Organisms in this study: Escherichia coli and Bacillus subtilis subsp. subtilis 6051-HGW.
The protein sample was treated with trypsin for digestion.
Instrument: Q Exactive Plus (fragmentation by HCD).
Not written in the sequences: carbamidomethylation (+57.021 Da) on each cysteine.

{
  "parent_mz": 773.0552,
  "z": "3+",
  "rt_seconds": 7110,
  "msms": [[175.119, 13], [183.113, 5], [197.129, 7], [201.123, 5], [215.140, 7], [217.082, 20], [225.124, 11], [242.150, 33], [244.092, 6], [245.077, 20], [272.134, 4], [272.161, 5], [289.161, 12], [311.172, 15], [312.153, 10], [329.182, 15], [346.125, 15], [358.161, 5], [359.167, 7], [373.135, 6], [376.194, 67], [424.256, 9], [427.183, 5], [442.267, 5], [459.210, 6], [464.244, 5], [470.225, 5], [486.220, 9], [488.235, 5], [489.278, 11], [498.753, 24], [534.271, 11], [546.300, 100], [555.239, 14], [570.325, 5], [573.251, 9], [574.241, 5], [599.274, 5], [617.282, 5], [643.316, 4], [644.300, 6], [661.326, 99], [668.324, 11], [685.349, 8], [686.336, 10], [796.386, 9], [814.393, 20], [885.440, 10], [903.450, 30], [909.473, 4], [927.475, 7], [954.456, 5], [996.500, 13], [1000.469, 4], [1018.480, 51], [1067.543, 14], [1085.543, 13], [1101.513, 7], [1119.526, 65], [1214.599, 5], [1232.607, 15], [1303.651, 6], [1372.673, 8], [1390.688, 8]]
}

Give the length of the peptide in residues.
21 residues long.

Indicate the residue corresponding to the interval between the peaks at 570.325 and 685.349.
Gap of 115.024 observed, consistent with residue mass 115.027 for aspartate (D).

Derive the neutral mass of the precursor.
Taking the proton mass 1.00728 off the m/z and then multiplying by 3 gives 2316.144 Da.

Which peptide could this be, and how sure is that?
LQSIQDEISALTDEIDGISNR
Estimated confidence: high, 99%

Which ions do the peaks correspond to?
175.12 (y1) | 183.11 (SI-H2O internal) | 197.13 (LT-H2O internal) | 201.12 (SI internal) | 215.14 (LT internal) | 217.08 (TD internal) | 225.12 (b2-NH3) | 242.15 (b2) | 244.09 (QD internal) | 245.08 (DE internal) | 272.13 (y2-NH3) | 272.16 (ISA internal) | 289.16 (y2) | 311.17 (b3-H2O) | 312.15 (b3-NH3) | 329.18 (b3) | 346.13 (TDE internal) | 358.16 (DEI internal) | 359.17 (y3-NH3) | 373.14 (QDE internal) | 376.19 (y3) | 424.26 (b4-H2O) | 442.27 (b4) | 459.21 (LTDE internal) | 486.22 (IQDE internal) | 489.28 (y4) | 546.30 (y5) | 570.33 (b5) | 643.32 (y6-H2O) | 644.30 (y6-NH3) | 661.33 (y6) | 668.32 (b6-NH3) | 685.35 (b6) | 796.39 (b7-H2O) | 814.39 (b7) | 885.44 (y8-H2O) | 903.45 (y8) | 909.47 (b8-H2O) | 927.48 (b8) | 996.50 (b9-H2O) | 1000.47 (y9-H2O) | 1018.48 (y9) | 1067.54 (b10-H2O) | 1085.54 (b10) | 1101.51 (y10-H2O) | 1119.53 (y10) | 1214.60 (y11-H2O) | 1232.61 (y11) | 1303.65 (y12) | 1372.67 (y13-H2O) | 1390.69 (y13)

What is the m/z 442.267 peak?
For m/z 442.267, the assignment is b4: the first 4 residues (LQSI), charge 1+.

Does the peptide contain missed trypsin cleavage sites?
Missed cleavages: none.

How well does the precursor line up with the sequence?
Since the calculated m/z is 773.0554, the error works out to -0.3 ppm.